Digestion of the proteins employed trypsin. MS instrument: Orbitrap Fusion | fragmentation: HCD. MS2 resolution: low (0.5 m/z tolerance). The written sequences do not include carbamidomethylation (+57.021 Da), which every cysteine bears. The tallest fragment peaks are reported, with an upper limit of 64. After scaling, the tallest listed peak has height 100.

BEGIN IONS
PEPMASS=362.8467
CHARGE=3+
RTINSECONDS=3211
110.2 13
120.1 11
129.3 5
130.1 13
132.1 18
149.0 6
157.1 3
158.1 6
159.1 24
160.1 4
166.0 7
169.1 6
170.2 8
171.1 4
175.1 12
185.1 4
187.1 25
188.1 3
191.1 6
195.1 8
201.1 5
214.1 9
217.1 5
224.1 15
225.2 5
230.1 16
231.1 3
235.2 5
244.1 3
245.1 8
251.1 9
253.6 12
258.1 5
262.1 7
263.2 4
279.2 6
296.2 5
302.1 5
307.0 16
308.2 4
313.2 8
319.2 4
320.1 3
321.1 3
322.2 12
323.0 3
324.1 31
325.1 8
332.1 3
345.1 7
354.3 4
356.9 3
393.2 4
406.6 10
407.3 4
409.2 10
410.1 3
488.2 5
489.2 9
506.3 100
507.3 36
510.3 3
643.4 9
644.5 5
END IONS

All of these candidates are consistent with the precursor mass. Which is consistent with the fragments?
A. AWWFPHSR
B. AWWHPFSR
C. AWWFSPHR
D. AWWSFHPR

Best fit: B
Matched b and y ions stand at 5 for A, 8 for B, 5 for C and 6 for D.

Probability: 0.99
Marked peaks:
mz,ion
175.1,y(1)
262.1,y(2)
409.2,y(3)
506.3,y(4)
253.6,y(4)^2
643.4,y(5)
322.2,y(5)^2
258.1,b(2)
230.1,a(2)
110.2,H immonium
120.1,F immonium
159.1,W immonium
410.1,y(3) iso1
507.3,y(4) iso1
644.5,y(5) iso1